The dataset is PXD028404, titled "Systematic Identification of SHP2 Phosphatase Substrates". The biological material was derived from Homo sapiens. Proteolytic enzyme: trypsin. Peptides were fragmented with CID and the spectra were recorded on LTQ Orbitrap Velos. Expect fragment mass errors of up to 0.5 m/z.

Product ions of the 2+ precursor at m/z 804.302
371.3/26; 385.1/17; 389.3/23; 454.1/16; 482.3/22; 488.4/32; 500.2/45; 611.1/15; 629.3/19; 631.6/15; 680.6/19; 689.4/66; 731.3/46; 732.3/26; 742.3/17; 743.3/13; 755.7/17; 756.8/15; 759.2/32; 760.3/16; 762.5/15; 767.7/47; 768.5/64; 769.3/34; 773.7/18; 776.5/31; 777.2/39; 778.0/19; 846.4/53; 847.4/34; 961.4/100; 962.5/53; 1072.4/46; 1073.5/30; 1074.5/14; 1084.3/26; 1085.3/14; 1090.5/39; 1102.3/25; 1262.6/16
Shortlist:
- ETDGDEDDY[Phospho]VEIK, almost certain
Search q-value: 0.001 | Measured neutral mass: 1606.589 Da | Stretches of unproven order: E1-T2, G4-D5, E11-K13
Fragment assignments:
371.3/26 y3-H2O; 385.1/17 b4-H2O; 389.3/23 y3; 454.1/16 none; 482.3/22 none; 488.4/32 y4; 500.2/45 b5-H2O; 611.1/15 none; 629.3/19 none; 631.6/15 none; 680.6/19 none; 689.4/66 y11++; 731.3/46 y5; 732.3/26 y5 isotope; 742.3/17 none; 743.3/13 none; 755.7/17 none; 756.8/15 none; 759.2/32 none; 760.3/16 none; 762.5/15 none; 767.7/47 none; 768.5/64 none; 769.3/34 none; 773.7/18 none; 776.5/31 none; 777.2/39 none; 778.0/19 none; 846.4/53 y6; 847.4/34 y6 isotope; 961.4/100 y7; 962.5/53 y7 isotope; 1072.4/46 none; 1073.5/30 none; 1074.5/14 none; 1084.3/26 none; 1085.3/14 none; 1090.5/39 y8; 1102.3/25 b9-H2O; 1262.6/16 y10